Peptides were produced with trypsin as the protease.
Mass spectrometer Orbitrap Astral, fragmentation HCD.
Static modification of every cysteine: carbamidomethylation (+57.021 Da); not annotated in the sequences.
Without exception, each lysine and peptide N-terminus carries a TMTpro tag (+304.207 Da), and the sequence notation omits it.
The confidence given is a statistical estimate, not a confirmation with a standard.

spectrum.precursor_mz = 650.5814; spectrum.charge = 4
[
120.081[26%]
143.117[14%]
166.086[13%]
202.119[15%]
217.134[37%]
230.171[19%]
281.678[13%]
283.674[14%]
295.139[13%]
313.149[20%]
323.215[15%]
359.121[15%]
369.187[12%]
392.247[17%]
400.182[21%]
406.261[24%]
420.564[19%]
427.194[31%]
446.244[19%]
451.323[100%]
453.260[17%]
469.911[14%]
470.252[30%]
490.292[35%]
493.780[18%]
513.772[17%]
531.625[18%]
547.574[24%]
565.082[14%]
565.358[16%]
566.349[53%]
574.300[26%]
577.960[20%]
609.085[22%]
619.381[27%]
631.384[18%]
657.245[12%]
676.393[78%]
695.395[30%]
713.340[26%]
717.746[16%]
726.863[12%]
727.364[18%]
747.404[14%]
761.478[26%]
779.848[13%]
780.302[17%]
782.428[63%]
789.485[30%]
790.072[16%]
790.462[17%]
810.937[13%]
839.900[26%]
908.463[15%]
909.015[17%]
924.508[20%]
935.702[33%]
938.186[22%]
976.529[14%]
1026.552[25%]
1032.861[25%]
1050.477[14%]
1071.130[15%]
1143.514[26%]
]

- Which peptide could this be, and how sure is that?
  SIGGGIDQDPSQNPFSEDK, 0.99

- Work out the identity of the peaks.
  120.081  imm. F
283.674  y2++
359.121  int DQD
392.247  b1
427.194  int PSQN
451.323  y1
513.772  y6++
566.349  y2
619.381  b4
676.393  b5
695.395  y3
726.863  y10++
727.364  y10++ iso1
782.428  y4
789.485  b6
839.900  y12-NH3++
1026.552  y6

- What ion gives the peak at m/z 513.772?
  m/z 513.772 is labelled y6++, which refers to the last 6 residues (PFSEDK), charge 2+.